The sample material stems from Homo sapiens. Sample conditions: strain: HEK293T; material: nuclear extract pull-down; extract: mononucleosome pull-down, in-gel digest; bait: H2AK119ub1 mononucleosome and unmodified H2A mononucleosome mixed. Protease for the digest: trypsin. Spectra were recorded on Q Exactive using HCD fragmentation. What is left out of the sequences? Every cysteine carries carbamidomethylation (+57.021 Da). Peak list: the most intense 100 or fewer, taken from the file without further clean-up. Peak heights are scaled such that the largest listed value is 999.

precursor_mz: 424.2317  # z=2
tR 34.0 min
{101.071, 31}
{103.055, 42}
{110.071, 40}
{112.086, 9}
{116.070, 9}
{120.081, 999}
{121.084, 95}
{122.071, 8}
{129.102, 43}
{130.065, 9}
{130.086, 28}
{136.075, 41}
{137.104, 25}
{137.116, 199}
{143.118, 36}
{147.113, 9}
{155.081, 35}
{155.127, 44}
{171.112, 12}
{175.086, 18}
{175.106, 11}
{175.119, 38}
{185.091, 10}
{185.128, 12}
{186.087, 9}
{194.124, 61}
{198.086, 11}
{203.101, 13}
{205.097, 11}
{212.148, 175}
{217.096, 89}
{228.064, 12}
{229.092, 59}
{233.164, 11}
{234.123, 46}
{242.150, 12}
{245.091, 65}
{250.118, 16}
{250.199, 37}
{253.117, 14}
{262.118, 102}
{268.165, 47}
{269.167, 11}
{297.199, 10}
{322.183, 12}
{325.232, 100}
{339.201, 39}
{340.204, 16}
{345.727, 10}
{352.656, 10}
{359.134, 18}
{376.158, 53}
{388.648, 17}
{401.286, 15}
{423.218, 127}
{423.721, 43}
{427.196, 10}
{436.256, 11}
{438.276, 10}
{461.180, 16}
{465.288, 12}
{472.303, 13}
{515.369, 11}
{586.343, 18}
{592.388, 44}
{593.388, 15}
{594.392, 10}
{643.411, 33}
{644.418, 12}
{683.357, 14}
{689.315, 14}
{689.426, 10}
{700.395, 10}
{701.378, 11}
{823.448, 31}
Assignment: FNNLFGK(+8) - 0.98
Modifications: a heavy SILAC label on K7; Chemical formula: C34[13C]6H58N8[15N]2O10; Theoretical neutral mass: 846.4479 Da; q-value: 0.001; Residues the ladder does not order: F1-N2, L4-F5
Explained peaks:
* 155.127 = y1+
* 212.148 = y2+
* 472.303 = y4+
* 586.343 = y5+
* 262.118 = b2+
* 376.158 = b3+
* 137.116 = y1-H2O+
* 683.357 = y6-NH3+
* 245.091 = b2-NH3+
* 359.134 = b3-NH3+
* 234.123 = a2+
* 205.097 = int. FG
* 229.092 = int. NN
* 120.081 = imm(F)
* 121.084 = imm(F) iso1